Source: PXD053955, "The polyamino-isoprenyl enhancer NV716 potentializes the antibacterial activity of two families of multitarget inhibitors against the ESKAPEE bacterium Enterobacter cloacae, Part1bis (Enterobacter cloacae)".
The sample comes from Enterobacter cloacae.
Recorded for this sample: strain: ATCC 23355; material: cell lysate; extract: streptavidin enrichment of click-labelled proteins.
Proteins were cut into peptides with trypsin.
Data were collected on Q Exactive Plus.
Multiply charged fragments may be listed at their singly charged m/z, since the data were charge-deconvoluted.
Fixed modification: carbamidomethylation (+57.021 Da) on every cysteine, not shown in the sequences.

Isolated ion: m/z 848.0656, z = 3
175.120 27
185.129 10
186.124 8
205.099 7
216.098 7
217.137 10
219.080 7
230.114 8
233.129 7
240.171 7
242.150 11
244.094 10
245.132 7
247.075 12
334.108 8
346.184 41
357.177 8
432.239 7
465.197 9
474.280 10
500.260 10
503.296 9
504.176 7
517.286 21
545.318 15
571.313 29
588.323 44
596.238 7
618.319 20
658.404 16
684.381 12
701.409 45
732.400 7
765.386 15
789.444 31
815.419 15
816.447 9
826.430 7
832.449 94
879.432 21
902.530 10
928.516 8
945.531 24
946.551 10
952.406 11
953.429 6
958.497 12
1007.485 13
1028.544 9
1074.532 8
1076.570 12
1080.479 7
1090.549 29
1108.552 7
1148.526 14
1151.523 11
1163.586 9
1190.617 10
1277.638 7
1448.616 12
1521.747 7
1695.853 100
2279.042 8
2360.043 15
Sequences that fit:
1. MDSYVDQLQANGGSMIMLAK[Carbamyl]GNR	90%
Modifications: carbamylation on K20
Formula: C104H172N32O36S3
Precursor neutral mass: 2541.175 Da
Order not fixed by the main ion series: M1-D2, Y4-V5, D6-L8, G12-S14, G21-N22
Annotated peaks:
- 175.120: y1
- 185.129: int(LA)
- 216.098: int(DQ-CO)
- 217.137: int(MI-CO)
- 219.080: a2
- 242.150: int(QL)
- 244.094: int(DQ)
- 245.132: int(MI)
- 247.075: b2
- 334.108: b3
- 346.184: y3
- 357.177: int(DQL)
- 465.197: int(DSYV)
- 500.260: y4-NH3
- 517.286: y4
- 588.323: y5
- 596.238: b5
- 684.381: y6-NH3
- 701.409: y6
- 815.419: y7-NH3
- 832.449: y7
- 928.516: y8-NH3
- 945.531: y8
- 952.406: b8
- 1076.570: y9
- 1080.479: b9
- 1151.523: b10
- 1277.638: y12
- 1448.616: b14-H2O